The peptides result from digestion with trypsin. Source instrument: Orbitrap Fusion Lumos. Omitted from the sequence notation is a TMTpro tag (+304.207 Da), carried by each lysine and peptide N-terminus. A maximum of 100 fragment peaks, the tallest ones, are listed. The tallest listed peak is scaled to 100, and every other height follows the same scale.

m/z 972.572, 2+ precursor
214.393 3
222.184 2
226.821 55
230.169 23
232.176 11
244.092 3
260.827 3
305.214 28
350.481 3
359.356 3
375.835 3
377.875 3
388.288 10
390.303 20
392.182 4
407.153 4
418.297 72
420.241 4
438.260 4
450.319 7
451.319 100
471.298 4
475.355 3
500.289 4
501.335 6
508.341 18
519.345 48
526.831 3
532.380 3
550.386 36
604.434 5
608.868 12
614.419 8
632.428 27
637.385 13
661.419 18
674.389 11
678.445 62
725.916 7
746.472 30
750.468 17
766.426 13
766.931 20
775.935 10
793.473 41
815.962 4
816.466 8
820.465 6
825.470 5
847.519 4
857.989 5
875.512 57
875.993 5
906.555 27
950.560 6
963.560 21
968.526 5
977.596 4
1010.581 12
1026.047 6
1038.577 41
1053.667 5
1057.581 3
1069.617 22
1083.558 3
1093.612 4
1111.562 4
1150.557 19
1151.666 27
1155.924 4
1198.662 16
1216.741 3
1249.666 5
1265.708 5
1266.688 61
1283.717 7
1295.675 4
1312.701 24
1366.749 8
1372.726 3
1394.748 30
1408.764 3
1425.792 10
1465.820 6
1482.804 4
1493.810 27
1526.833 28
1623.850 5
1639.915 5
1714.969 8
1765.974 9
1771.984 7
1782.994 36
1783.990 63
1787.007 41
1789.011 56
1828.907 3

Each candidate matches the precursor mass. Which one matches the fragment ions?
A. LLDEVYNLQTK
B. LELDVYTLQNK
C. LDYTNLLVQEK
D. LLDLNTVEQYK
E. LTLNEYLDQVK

(E)
Totals of matched b and y ions: 4 for A, 4 for B, 4 for C, 4 for D and 20 for E.

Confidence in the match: confident
Annotated peaks:
  451.319 y_1
  550.386 y_2
  678.445 y_3
  793.473 y_4
  906.555 y_5
  1069.617 y_6
  1198.662 y_7
  1312.701 y_8
  1425.792 y_9
  1526.833 y_10
  418.297 b_1
  519.345 b_2
  632.428 b_3
  746.472 b_4
  875.512 b_5
  1038.577 b_6
  1151.666 b_7
  1266.688 b_8
  1394.748 b_9
  1493.810 b_10
  532.380 y_2-H2O
  661.419 y_3-NH3
  1295.675 y_8-NH3
  1408.764 y_9-NH3
  501.335 b_2-H2O
  614.419 b_3-H2O
  1249.666 b_8-NH3
  390.303 a_1
  604.434 a_3
  847.519 a_5
  1010.581 a_6
  1366.749 a_9
  1465.820 a_10
  963.560 parent-H2O(2+)
  244.092 NE internal
  392.182 YLD internal
  407.153 NEY internal
  305.214 cleaved tag